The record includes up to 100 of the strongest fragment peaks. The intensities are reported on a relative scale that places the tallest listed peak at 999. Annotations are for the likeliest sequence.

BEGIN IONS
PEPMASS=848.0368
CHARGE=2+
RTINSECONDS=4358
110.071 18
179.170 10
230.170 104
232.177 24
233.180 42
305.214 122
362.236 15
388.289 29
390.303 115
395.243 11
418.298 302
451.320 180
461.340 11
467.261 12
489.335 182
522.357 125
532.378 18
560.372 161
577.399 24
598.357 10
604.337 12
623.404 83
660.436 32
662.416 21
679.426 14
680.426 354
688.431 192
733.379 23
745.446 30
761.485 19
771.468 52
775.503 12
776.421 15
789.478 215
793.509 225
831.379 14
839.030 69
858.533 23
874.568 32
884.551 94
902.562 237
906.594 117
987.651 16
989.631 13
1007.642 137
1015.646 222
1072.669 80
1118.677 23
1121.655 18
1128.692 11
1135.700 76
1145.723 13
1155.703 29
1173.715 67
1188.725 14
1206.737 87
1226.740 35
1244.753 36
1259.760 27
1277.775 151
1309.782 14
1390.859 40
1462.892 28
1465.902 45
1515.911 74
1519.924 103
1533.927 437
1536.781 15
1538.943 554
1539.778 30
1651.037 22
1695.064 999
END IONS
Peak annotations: {"1695.064": "prec", "680.426": "y(4)", "418.298": "b(1)", "902.562": "b(6)", "793.509": "y(5)", "1015.646": "b(7)", "789.478": "b(5)", "688.431": "b(4)", "489.335": "b(2)", "451.320": "y(1)", "560.372": "b(3)", "1277.775": "y(10)", "1007.642": "y(7)", "522.357": "y(2)", "305.214": "whole tag", "906.594": "y(6)", "390.303": "a(1)", "884.551": "b(6)-H2O", "1206.737": "y(9)", "623.404": "y(3)", "1072.669": "b(8)", "1135.700": "y(8)", "839.030": "prec-H2O++", "1173.715": "b(9)", "771.468": "b(5)-H2O", "1244.753": "b(10)", "1226.740": "b(10)-H2O", "874.568": "a(6)", "660.436": "a(4)", "1155.703": "b(9)-H2O", "1259.760": "y(10)-H2O", "1118.677": "y(8)-NH3", "662.416": "y(4)-H2O", "761.485": "a(5)", "532.378": "a(3)", "987.651": "a(7)", "1188.725": "y(9)-H2O", "989.631": "y(7)-H2O", "1145.723": "a(9)", "775.503": "y(5)-H2O", "461.340": "a(2)"}
Leading candidate: (+304.21)-IAAQTLLGTAK(+304.21) (secure)
Theoretical neutral mass: 1694.0588 Da
Intensity explained: 73%
Bonds covered: 10 of 10
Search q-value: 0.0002
Protein: Pyrroline-5-carboxylate reductase 3 (Pycr3, Q5PQJ6)
Position in protein: 208-218
Residues the ladder does not order: none

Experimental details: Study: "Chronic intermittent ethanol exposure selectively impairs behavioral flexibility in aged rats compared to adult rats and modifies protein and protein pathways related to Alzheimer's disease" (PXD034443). The sample originates from Rattus norvegicus. Conditions of this sample: material: hippocampus; time: young adult (8 weeks old at start); tmt mix: ethanol gavage and water gavage rats; fraction: 21. Digest: trypsin. Instrument used: Q Exactive HF.